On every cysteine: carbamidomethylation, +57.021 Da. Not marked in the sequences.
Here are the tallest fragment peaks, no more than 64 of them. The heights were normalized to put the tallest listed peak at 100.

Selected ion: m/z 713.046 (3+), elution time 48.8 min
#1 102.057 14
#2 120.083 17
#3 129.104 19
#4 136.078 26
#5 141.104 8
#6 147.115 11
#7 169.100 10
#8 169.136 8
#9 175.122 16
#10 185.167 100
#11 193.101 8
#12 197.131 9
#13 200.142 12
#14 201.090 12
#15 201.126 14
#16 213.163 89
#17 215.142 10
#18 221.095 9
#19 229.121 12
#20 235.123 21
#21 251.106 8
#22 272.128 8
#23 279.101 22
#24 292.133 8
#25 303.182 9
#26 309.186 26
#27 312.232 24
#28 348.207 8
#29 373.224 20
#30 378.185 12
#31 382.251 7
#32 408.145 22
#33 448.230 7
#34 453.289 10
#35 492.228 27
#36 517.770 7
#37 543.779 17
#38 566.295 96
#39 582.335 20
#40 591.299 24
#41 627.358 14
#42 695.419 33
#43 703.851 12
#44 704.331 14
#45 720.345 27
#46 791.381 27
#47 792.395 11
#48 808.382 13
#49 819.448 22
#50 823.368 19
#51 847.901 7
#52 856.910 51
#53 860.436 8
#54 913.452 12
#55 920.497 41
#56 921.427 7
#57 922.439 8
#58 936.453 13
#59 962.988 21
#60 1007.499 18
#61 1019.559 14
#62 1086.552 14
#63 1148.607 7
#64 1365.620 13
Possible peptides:
1) VLVLPHLGASTEEAEVNCAK, probability 99%
Modifications: only the fixed ones | Theoretical neutral mass: 2136.0885 Da | Matched intensity: 43% | Protein: D-3-phosphoglycerate dehydrogenase (RAK27_00855, A0AAW9JU40) | Neutral mass: 2136.116 Da
Fragment annotation: 147.115 -> y1; 378.185 -> y3; 492.228 -> y4; 591.299 -> y5; 720.345 -> y6; 791.381 -> y7; 1365.620 -> y13; 808.382 -> y15^2+; 856.910 -> y16^2+; 913.452 -> y17^2+; 962.988 -> y18^2+; 213.163 -> b2; 312.232 -> b3; 129.104 -> y1-H2O; 200.142 -> y2-H2O; 201.126 -> y2-NH3; 847.901 -> y16-H2O^2+; 185.167 -> a2; 348.207 -> internal LPH; 102.057 -> E immonium
Apparently also in the isolation window: YDEVTGETILMR, 2+, precursor 713.86. Ions: 175.122 -> y1; 279.101 -> b2; 408.145 -> b3; 819.448 -> y7; 920.497 -> y8; 1148.607 -> y10

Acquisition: Experimental condition: material: bacterial cells; medium: meat simulation medium; time: exponential growth phase. Digestion was done with trypsin. The instrument was Q Exactive HF-X, and the fragmentation method was HCD.